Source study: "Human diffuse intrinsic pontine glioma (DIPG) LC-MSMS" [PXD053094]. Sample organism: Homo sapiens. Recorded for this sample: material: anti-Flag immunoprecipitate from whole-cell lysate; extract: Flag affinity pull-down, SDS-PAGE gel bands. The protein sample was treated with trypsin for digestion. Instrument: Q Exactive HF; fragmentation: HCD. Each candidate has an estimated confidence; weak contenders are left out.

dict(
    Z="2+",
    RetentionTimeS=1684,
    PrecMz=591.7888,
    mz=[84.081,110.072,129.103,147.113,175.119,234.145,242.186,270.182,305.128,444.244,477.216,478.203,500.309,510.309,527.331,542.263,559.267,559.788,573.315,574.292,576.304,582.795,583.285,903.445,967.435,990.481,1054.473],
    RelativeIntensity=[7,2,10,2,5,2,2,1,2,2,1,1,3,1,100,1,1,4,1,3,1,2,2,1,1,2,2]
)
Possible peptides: {"KSTDADLAM(ox)SK": "90%"}
PTMs: oxidation on M9; Chemical formula: C47H83N13O20S; Theoretical neutral mass: 1181.5598 Da; Intensity explained: 19%; Bonds covered: 4 of 10; Source protein: Bridging integrator 3 (BIN3, Q9NQY0); Residues whose order the peaks leave open: T3-M9
What each peak is: y1-18 = 129.10, immonium K-17 = 84.08, precursor-64(2+) = 559.79, y10 = 1054.47, y2 = 234.15, y1 = 147.11, precursor-17(2+) = 583.29, y9 = 967.44, y9-64 = 903.45